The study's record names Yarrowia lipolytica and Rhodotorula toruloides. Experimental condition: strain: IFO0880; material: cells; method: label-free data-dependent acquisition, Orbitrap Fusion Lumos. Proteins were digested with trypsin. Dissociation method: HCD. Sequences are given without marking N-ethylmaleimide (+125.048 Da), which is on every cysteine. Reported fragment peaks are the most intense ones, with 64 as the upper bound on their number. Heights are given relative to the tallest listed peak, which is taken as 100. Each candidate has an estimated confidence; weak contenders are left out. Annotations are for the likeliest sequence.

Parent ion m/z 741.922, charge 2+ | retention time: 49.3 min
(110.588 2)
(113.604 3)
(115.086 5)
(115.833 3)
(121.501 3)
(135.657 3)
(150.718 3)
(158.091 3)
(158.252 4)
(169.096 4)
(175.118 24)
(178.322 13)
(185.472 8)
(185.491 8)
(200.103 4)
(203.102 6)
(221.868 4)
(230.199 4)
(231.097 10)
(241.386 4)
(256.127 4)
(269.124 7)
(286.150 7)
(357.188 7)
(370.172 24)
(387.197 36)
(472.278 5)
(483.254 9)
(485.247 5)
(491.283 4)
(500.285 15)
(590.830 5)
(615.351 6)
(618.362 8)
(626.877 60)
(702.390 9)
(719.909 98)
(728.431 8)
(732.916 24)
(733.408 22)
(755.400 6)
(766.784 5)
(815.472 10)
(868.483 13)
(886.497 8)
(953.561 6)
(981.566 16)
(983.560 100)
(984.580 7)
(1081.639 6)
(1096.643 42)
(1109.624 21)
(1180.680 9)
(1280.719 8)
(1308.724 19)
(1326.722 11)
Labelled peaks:
158.09 → y1-NH3
169.10 → PA internal
175.12 → y1
200.10 → QA internal
203.10 → a2
231.10 → b2
256.13 → PAS internal
286.15 → y2-NH3
357.19 → y3-NH3
370.17 → b3-NH3
387.20 → b3
483.25 → b4-NH3
485.25 → y4-NH3
491.28 → b9++
500.29 → b4
590.83 → b11++
615.35 → y5
618.36 → y11-NH3++
626.88 → y11++
728.43 → y6
732.92 → precursor-H2O++
733.41 → precursor-NH3++
755.40 → b7
815.47 → y7
868.48 → b8
886.50 → y8
981.57 → b9
983.56 → y9
1096.64 → y10
1109.62 → b10
1180.68 → b11
1280.72 → a12
1308.72 → b12
Top candidate: TERLPASLLQAQR
Confidence in the match: 99%
Backbone bonds with an ion: 11 of 12 | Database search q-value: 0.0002 | Stretches of unproven order: T1-E2